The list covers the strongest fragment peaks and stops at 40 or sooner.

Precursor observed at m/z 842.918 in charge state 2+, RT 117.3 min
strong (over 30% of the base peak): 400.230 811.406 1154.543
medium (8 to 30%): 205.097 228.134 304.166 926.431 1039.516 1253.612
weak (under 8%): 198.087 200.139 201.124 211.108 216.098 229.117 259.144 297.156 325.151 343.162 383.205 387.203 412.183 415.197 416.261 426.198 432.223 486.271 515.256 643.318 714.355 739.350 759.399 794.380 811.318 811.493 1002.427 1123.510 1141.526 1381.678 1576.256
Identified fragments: [(400.230, "y4"), (515.256, "y5 +D"), (643.318, "y6 +Q"), (714.355, "y7 +A"), (811.406, "y8 +P"), (926.431, "y9 +D"), (1039.516, "y10 +L"), (1154.543, "y11 +D"), (1253.612, "y12 +V"), (1381.678, "y13 +Q"), (205.097, "b2 +GF"), (304.166, "b3 +V"), (432.223, "b4 +Q"), (759.399, "b7 +VDL"), (383.205, "y4-NH3"), (794.380, "y8-NH3"), (415.197, "b4-NH3"), (200.139, "internal VQ-CO"), (201.124, "internal DL-CO"), (228.134, "internal VQ"), (229.117, "internal DL"), (297.156, "internal PAQ"), (343.162, "internal QVD"), (412.183, "internal DPAQ")]
Assignment: GFVQVDLDPAQDGPAR, very high
Molecular formula: C73H113N21O25; Theoretical neutral mass: 1683.8216 Da; Backbone bonds with an ion: 11 of 15; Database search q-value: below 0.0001; Protein match: Uncharacterized protein (CT0680, Q8KEK8); Protein positions: 168-183; Taxon: Chlorobaculum tepidum

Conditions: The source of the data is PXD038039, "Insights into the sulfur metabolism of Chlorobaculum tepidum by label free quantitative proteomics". The origin of the sample is Chlorobaculum tepidum TLS. Recorded for this sample: material: whole cell lysate; time: 40 hours post incubation. The digestion used trypsin. Frag. method: HCD.